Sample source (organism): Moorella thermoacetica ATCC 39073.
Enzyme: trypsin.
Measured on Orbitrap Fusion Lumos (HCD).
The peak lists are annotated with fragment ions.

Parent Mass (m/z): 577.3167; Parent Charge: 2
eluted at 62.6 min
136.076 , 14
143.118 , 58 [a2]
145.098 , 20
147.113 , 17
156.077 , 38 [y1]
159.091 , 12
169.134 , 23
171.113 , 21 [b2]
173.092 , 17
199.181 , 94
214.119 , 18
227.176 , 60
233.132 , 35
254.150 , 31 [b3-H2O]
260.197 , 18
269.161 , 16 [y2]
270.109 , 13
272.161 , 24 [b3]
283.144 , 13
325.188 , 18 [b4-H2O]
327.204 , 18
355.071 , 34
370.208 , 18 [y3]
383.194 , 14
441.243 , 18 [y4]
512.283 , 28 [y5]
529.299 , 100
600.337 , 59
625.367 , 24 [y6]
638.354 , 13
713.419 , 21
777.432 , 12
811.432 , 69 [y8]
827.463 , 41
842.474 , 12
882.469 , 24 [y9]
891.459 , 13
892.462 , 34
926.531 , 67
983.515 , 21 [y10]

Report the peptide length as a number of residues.
Length: 12 residues.

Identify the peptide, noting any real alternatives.
GITAGELAATIH
Est. probability: 99%

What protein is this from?
Dihydrolipoyl dehydrogenase (Moth_1763, Q2RHM5), residues 425 to 436; number of other genes with the same peptide: 1.